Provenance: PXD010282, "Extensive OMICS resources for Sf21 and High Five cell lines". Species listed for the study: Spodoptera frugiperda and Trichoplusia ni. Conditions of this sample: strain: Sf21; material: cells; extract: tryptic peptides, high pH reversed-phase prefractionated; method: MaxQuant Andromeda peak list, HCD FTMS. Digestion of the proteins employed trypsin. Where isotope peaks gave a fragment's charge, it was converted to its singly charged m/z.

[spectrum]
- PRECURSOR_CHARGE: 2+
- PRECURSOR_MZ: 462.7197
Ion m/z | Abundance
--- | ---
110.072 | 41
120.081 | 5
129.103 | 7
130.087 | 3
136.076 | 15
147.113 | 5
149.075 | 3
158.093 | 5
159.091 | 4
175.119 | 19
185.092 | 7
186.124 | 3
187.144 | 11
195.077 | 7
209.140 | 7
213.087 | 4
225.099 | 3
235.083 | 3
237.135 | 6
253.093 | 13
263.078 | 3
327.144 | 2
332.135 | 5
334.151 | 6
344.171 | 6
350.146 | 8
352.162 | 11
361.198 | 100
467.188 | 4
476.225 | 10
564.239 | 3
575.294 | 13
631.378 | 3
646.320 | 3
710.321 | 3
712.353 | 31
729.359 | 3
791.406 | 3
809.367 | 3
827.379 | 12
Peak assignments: 110.072 is imm. H | 158.093 is y1-NH3 | 159.091 is imm. W | 175.119 is y1 | 185.092 is a2 | 195.077 is b2-H2O | 209.140 is int(HV-CO) | 213.087 is b2 | 225.099 is int(DH-CO) | 237.135 is int(HV) | 253.093 is int(DH) | 332.135 is b3-H2O | 344.171 is y2-NH3 | 350.146 is b3 | 352.162 is int(DHV) | 361.198 is y2 | 467.188 is int(DHVD) | 476.225 is y3 | 564.239 is b5 | 575.294 is y4 | 712.353 is y5 | 809.367 is y6-H2O | 827.379 is y6
Suggested sequence: PDHVDWR [almost certain, 99%]
Mods: none | Formula: C41H57N13O12 | Monoisotopic mass: 923.4250 Da | Precursor mass error: -0.1 ppm | Intensity explained: 80% | Bonds covered: 6 of 6 | Cleavage: one end was not made by the enzyme